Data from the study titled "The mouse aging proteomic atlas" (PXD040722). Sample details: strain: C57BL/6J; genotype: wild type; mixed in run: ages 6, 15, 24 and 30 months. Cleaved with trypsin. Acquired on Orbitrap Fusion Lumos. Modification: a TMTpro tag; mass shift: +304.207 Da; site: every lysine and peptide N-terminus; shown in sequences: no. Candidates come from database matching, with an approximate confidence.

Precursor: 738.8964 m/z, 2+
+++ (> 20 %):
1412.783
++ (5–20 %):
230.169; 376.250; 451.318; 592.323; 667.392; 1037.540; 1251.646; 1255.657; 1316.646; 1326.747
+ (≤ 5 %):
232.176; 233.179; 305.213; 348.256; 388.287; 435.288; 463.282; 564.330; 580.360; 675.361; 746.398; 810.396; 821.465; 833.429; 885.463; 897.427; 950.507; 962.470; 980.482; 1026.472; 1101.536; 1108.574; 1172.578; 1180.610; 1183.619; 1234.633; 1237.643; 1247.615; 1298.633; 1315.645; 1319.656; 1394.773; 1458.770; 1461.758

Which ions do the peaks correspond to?
tag ion: 305.213
a1: 348.256
b1: 376.250
a2: 435.288
y1: 451.318
b2: 463.282
a3: 564.330
y2: 580.360
b3: 592.323
y3: 667.392
b4-CH4SO: 675.361
b5-CH4SO: 746.398
b5: 810.396
y5-CH4SO: 821.465
b6-CH4SO: 833.429
y5: 885.463
b6: 897.427
y6-CH4SO: 950.507
b7-CH4SO: 962.470
b7: 1026.472
y7-CH4SO: 1037.540
y7: 1101.536

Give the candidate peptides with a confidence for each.
ASEM(ox)ASEK - firm